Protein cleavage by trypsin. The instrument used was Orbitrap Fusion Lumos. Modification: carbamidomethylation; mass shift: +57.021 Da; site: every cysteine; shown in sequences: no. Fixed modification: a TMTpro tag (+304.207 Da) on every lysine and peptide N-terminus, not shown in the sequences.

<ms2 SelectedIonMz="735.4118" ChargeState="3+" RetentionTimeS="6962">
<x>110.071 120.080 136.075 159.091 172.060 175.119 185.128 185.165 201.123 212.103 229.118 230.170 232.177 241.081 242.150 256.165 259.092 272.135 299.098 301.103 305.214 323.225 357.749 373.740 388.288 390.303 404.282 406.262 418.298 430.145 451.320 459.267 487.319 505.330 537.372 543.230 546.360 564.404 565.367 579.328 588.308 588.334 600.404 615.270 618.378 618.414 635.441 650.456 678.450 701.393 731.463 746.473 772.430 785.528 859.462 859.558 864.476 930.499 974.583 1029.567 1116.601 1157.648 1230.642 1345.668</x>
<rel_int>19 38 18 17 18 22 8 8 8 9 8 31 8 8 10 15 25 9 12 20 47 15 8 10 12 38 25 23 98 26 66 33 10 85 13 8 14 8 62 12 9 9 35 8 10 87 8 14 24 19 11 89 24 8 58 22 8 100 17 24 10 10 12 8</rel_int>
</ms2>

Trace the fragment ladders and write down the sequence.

Since the precursor at m/z 735.4118 has charge 3+, its neutral mass is 2203.214 Da.

y series read C-terminus first; origin at water plus a proton (19.018):
y1 175.119: +156.101 = R
y? 459.267: +284.148 = a mass that would fit Q + R
y? 588.308: +129.041 = E
y? 701.393: +113.085 = L/I
y? 772.430: +71.037 = A
y? 859.462: +87.032 = S
y? 930.499: +71.037 = A
y? 1029.567: +99.068 = V
y? 1116.601: +87.034 = S
y? 1230.642: +114.041 = N
y? 1345.668: +115.026 = D
The whole peptide (MH+) lies 858.55 above the last y ion, matching a gap, left open

b ladder (N-terminus first), start = proton (1.007):
b1 406.262: +405.255 = T with the terminal +304.21
b2 505.330: +99.068 = V
b3 618.414: +113.084 = L/I
b4 746.473: +128.059 = Q
b5 859.558: +113.085 = L/I
b6 974.583: +115.025 = D

The steps fix TVLQLDNSVASALE{284.148}R, where a mass stands for residues that they leave open. L = Leu or Ile.

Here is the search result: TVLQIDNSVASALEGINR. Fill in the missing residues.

GIN weighs 284.148, for the gap of 284.148.
The whole peptide comes to 2203.213 Da, against 2203.214 measured.

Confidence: 99%
Annotation: 175.12 y1, 185.13 AL internal, 201.12 ID-CO internal, 229.12 ID internal, 242.15 LQ internal, 272.14 y2-NH3, 305.21 whole tag, 406.26 b1, 459.27 y4, 487.32 b2-H2O, 505.33 b2, 588.31 y5, 600.40 b3-H2O, 618.41 b3, 701.39 y6, 746.47 b4, 772.43 y7, 859.46 y8, 859.56 b5, 930.50 y9, 974.58 b6, 1029.57 y10, 1116.60 y11, 1157.65 b8-H2O, 1230.64 y12, 1345.67 y13